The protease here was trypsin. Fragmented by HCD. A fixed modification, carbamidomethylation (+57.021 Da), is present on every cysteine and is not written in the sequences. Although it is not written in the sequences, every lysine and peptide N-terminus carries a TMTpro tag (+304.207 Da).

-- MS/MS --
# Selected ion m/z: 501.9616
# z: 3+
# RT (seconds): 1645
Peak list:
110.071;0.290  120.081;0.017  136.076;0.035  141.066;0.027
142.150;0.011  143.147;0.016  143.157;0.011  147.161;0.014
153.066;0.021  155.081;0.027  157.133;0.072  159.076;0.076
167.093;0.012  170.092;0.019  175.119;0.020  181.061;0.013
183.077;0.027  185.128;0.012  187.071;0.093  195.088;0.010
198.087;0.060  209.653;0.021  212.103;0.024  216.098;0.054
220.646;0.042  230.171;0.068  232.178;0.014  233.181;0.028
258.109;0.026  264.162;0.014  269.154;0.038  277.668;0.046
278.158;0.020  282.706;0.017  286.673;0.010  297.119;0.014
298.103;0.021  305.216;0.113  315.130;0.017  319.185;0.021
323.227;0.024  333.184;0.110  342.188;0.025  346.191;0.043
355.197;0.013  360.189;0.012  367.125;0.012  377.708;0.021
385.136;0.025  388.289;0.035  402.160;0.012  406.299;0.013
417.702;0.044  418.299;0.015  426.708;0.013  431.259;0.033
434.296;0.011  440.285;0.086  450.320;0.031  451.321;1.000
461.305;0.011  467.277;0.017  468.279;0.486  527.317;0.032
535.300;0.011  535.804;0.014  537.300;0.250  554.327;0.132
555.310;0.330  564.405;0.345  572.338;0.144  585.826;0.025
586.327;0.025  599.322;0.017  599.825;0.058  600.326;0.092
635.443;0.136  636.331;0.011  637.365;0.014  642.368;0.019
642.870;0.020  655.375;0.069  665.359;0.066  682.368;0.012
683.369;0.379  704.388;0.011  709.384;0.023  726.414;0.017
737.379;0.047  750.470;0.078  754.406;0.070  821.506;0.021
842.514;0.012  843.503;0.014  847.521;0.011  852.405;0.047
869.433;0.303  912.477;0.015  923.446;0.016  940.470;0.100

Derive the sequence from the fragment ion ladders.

Precursor m/z 501.9616, charge 3+, neutral mass 1502.863 Da.

For the y series, read from the C-terminus and start from water plus a proton (19.018):
y1 451.321: +432.303 = K(+304.21)
y2 564.405: +113.084 = L/I
y3 635.443: +71.038 = A
y4 750.470: +115.027 = D
y5 821.506: +71.036 = A
Intact peptide (MH+) less the final y ion: 682.36 = an unassigned stretch

Starting from a proton (1.007), the b series reads from the N-terminus:
b1 468.279: +467.272 = Y with the terminal +304.21
b2 555.310: +87.031 = S
b3 683.369: +128.059 = Q
b4 754.406: +71.037 = A
b5 869.433: +115.027 = D
b6 940.470: +71.037 = A
Interval from the last b ion to the full peptide (MH+ less H2O): 545.39 = a gap consistent with K(+304.21) + L/I

The matched peptide reads YSQADALK and has a calculated mass of 1502.859 Da. The mass differences alone cannot distinguish L from I.

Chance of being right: 0.99
Ions assigned:
451.32	y1
564.41	y2
282.71	y2 2+
635.44	y3
750.47	y4
821.51	y5
468.28	b1
555.31	b2
683.37	b3
754.41	b4
869.43	b5
940.47	b6
434.30	y1-NH3
537.30	b2-H2O
665.36	b3-H2O
737.38	b4-NH3
852.41	b5-NH3
923.45	b6-NH3
440.29	a1
527.32	a2
655.38	a3
726.41	a4
912.48	a6
157.13	int. AL-CO
159.08	int. AD-CO
185.13	int. AL
187.07	int. AD
198.09	int. SQ-H2O
216.10	int. SQ
258.11	int. ADA
315.13	int. QAD
402.16	int. SQAD
136.08	imm(Y)
305.22	whole tag